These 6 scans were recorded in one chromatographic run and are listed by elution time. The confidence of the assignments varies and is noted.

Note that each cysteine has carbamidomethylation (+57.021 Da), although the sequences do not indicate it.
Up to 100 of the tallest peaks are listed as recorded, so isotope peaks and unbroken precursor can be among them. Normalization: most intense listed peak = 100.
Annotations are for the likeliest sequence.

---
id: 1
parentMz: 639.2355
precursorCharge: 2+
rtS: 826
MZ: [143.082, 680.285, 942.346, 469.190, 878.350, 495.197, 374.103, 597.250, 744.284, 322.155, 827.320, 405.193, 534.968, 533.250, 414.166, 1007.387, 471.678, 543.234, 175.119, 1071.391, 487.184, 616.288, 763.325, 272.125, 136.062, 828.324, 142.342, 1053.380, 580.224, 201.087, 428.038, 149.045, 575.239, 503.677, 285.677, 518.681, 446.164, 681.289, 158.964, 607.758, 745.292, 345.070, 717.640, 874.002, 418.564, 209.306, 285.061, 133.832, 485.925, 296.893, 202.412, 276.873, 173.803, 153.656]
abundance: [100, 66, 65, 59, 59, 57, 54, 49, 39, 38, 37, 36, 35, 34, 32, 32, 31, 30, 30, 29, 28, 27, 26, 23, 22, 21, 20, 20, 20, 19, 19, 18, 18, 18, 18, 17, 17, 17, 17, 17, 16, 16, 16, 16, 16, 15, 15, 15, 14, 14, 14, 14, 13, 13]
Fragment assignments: none
ID: not identified

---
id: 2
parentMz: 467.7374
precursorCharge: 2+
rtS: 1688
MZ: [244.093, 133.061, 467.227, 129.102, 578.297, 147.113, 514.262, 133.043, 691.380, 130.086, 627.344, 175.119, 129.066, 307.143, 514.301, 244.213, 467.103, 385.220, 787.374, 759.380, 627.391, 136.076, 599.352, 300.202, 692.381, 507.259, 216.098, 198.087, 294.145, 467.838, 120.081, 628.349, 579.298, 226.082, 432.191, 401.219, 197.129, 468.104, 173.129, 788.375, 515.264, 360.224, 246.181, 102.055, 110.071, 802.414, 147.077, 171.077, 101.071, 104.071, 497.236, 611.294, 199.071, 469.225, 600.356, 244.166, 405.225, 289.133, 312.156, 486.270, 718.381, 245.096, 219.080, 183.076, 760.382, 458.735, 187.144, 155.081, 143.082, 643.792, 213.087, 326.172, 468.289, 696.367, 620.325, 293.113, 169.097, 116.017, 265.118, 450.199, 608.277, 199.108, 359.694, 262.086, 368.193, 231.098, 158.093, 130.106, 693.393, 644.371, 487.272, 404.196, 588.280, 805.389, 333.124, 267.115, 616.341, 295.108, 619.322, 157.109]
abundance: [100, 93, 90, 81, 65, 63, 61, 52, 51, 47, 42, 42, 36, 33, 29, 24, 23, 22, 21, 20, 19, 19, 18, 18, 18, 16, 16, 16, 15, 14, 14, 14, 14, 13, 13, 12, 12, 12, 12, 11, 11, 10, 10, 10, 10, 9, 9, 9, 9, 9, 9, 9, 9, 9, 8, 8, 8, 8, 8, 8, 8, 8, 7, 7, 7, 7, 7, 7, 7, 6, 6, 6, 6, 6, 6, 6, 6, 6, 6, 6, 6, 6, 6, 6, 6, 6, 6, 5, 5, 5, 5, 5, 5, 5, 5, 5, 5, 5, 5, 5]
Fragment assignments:
y1 +K: 147.113
y5: 578.297
y6 +L: 691.380
b2 +EN: 244.093
y1-H2O: 129.102
y1-NH3: 130.086
y5-CH4SO: 514.301
b2-H2O: 226.082
a1: 102.055
a2: 216.098
p-H2O++: 458.735
internal M[Oxidation]NVA: 432.191
y1-H2O M+1: 130.106
b2 M+1: 245.096
y5 M+1: 579.298
y6 M+1: 692.381
ID: ENLM[Oxidation]NVAK - possible, 50% / anything else - possible, 50%

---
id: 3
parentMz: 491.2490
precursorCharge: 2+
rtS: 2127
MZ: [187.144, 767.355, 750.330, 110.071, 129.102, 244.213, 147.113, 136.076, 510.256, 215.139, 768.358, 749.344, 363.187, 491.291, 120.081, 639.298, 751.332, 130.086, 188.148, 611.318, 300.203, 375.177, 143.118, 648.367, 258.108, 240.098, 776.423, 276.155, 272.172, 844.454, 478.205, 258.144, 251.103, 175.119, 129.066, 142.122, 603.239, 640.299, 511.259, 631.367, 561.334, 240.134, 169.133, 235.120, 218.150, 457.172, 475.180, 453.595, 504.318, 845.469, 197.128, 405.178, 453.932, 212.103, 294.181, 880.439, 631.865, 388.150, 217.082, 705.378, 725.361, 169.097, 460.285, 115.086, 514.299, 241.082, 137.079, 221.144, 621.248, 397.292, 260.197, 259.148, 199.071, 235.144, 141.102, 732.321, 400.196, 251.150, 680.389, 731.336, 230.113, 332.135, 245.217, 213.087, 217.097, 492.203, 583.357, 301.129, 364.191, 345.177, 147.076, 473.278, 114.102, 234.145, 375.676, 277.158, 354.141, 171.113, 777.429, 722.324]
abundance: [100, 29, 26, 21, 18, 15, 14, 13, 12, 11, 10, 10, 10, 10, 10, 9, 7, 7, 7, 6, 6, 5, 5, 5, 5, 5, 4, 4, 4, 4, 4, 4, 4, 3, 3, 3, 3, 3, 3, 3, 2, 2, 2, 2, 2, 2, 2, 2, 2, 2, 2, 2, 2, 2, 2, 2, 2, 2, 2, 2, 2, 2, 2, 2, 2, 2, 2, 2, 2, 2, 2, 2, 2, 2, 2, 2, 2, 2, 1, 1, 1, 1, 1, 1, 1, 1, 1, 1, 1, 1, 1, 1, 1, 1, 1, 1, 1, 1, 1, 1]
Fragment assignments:
y1 +K: 147.113
y2 +E: 276.155
y3 +S: 363.187
y4 +F: 510.256
y5 +E: 639.298
y6 +Q: 767.355
y7 +I: 880.439
b2 +TI: 215.139
y1-H2O: 129.102
y1-NH3: 130.086
y2-H2O: 258.144
y3-H2O: 345.177
y6-H2O: 749.344
y6-NH3: 750.330
y6-H2O++: 375.177
b2-H2O: 197.128
a2: 187.144
internal SE-H2O: 199.071
internal SE: 217.082
internal QE-CO: 230.113
internal QE-H2O: 240.098
internal QE: 258.108
internal QEF: 405.178
imm F: 120.081
a2 M+1: 188.148
y2-H2O M+1: 259.148
y2 M+1: 277.158
y3 M+1: 364.191
y6-H2O++ M+1: 375.676
y4 M+1: 511.259
y5 M+1: 640.299
y6-NH3 M+1: 751.332
y6 M+1: 768.358
ID: TIQEFSEK - confident, 99%

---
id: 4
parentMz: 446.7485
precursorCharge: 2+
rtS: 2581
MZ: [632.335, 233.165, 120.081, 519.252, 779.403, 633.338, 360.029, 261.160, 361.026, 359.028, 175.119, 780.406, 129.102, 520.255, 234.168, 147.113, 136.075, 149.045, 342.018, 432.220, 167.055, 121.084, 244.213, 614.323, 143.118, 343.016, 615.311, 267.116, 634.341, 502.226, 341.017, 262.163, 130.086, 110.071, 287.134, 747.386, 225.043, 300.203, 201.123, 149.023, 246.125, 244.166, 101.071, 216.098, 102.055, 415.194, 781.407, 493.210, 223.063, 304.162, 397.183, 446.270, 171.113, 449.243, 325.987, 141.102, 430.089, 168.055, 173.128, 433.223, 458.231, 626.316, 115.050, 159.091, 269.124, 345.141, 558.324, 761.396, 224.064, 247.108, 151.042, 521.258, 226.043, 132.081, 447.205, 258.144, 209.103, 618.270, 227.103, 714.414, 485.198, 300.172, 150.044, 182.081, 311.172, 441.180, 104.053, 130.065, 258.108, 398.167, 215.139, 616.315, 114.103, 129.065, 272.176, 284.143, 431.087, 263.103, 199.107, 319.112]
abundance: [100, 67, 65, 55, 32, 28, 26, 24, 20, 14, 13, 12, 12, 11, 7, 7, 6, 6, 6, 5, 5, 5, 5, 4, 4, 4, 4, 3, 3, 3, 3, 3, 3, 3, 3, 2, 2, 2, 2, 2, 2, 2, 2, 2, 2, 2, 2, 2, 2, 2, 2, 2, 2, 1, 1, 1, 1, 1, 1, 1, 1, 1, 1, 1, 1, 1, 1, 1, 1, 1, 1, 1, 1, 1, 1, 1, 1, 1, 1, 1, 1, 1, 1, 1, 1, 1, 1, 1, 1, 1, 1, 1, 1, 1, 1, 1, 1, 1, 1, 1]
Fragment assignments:
y1 +R: 175.119
y2 +E: 304.162
y3 +Q: 432.220
y4 +S: 519.252
y5 +I: 632.335
y6 +F: 779.403
b2 +LF: 261.160
y2-NH3: 287.134
y3-NH3: 415.194
y4-NH3: 502.226
y5-H2O: 614.323
y5-NH3: 615.311
y6-H2O: 761.396
a2: 233.165
internal IS-CO: 173.128
internal IS: 201.123
internal SQ: 216.098
internal QE: 258.108
internal SQE: 345.141
imm Q: 101.071
imm E: 102.055
imm F: 120.081
imm F M+1: 121.084
a2 M+1: 234.168
b2 M+1: 262.163
y3 M+1: 433.223
y4 M+1: 520.255
y4 M+2: 521.258
y5-NH3 M+1: 616.315
y5 M+1: 633.338
y5 M+2: 634.341
y6 M+1: 780.406
y6 M+2: 781.407
ID: LFISQER - confident, 98%

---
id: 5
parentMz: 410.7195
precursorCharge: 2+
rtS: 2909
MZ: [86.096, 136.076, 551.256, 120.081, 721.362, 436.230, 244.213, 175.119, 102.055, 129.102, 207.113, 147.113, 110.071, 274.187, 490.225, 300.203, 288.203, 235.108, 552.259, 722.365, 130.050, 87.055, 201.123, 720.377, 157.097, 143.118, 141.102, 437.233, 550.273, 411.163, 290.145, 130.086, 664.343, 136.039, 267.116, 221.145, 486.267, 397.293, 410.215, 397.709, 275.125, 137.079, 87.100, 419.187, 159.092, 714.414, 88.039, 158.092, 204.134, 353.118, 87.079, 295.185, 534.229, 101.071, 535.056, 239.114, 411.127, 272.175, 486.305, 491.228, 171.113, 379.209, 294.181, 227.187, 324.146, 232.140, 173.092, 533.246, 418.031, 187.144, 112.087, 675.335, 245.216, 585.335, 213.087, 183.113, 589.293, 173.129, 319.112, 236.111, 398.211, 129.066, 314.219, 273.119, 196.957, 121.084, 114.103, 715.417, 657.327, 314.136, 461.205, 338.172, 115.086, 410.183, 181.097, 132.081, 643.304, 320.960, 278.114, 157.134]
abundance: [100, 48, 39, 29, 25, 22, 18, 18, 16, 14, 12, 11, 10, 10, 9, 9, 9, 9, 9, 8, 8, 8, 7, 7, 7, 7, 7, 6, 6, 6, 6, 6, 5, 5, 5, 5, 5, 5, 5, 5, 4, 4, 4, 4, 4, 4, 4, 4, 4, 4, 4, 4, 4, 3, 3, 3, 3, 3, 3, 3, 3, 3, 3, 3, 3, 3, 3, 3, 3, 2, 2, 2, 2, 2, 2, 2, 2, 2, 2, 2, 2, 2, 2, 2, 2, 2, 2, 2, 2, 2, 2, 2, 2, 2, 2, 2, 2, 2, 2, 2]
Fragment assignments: none
ID: unknown

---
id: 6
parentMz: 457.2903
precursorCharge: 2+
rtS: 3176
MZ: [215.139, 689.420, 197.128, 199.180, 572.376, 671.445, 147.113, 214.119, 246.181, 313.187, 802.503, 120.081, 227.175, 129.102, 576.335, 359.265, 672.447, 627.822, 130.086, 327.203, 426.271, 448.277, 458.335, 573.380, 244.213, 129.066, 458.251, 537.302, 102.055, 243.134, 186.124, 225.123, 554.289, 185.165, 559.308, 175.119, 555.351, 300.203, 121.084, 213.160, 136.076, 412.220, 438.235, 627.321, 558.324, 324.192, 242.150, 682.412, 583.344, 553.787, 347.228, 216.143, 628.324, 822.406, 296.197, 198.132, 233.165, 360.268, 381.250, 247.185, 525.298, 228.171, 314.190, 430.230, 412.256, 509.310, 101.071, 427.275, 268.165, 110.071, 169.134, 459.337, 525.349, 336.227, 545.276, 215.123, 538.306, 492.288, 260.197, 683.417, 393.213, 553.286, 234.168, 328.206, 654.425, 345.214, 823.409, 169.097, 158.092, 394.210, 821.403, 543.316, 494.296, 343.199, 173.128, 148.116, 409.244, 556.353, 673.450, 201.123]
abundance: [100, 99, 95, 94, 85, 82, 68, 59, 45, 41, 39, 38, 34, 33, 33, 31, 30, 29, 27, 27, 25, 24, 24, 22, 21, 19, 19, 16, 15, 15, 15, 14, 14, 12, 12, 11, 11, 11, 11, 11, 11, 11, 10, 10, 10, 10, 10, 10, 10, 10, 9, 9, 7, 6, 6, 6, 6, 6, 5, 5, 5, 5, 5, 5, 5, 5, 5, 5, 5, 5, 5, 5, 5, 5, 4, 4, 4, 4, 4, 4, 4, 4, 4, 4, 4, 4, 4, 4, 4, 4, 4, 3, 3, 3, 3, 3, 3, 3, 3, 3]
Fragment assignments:
y1 +K: 147.113
y2 +V: 246.181
y3 +I: 359.265
y5 +NV: 572.376
y6 +V: 671.445
y6++: 336.227
b2 +EI: 243.134
y1-H2O: 129.102
y1-NH3: 130.086
y2-H2O: 228.171
y5-NH3: 555.351
b2-H2O: 225.123
b3-H2O: 324.192
b4-H2O: 438.235
b5-H2O: 537.302
a1: 102.055
a2: 215.139
internal VNV: 313.187
internal IVN: 327.203
internal IVNV: 426.271
y1 M+1: 148.116
a2 M+1: 216.143
y2 M+1: 247.185
internal VNV M+1: 314.190
internal IVN M+1: 328.206
y3 M+1: 360.268
internal IVNV M+1: 427.275
b5-H2O M+1: 538.306
y5-NH3 M+1: 556.353
y5 M+1: 573.380
y6 M+1: 672.447
y6 M+2: 673.450
ID: EIVNVIVK - probable, 95%

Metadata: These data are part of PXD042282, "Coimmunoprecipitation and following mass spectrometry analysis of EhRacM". Species sampled: Entamoeba histolytica HM-1:IMSS. The study asks which proteins bind the Rho small GTPase EhRacM, a negative regulator of macropinocytosis in Entamoeba histolytica. HA-tagged EhRacM and an empty HA vector (mock) were expressed in trophozoites, crosslinked, and immunoprecipitated with anti-HA. Three independent co-IP pairs were analysed by shotgun proteomics. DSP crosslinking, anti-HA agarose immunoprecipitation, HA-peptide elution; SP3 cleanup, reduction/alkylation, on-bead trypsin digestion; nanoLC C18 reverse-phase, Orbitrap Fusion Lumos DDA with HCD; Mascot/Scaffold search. Experimental condition: strain: HM-1:IMSS; material: trophozoites; genotype: empty vector (pEhEx-HA mock); treatment: DSP crosslinking; medium: BIS medium; extract: anti-HA co-immunoprecipitation eluate. Protease for the digest: trypsin. The peptides were measured on Orbitrap Fusion Lumos.